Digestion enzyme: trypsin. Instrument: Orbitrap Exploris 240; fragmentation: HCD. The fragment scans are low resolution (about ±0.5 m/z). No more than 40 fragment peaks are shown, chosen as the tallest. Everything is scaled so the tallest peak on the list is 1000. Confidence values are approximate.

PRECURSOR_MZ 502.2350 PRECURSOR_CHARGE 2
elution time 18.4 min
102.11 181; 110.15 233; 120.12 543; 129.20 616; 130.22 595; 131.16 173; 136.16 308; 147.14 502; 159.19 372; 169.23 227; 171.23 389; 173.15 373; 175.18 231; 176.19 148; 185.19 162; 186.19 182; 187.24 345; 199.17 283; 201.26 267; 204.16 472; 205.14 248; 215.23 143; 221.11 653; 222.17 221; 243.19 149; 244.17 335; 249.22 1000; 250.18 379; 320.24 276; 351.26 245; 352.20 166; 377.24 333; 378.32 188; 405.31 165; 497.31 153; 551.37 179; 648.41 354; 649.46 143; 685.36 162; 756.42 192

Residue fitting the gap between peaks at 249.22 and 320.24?
Spacing 71.02 -> alanine (A), residue mass 71.04.

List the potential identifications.
[Gln->pyro-Glu]-QHAGFEFGK, probability 0.99

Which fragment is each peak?
- 147.14: y1+
- 204.16: y2+
- 351.26: y3+
- 249.22: b2+
- 320.24: b3+
- 377.24: b4+
- 129.20: y1-H2O+
- 186.19: y2-H2O+
- 221.11: a2+
- 110.15: Imm-H
- 120.12: Imm-F

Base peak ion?
The ion observed at m/z 249.22 is b2+. It represents the first 2 residues (QH), charge 1+.

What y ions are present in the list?
y1, y2 and y3.

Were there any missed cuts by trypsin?
Missed cleavages: none.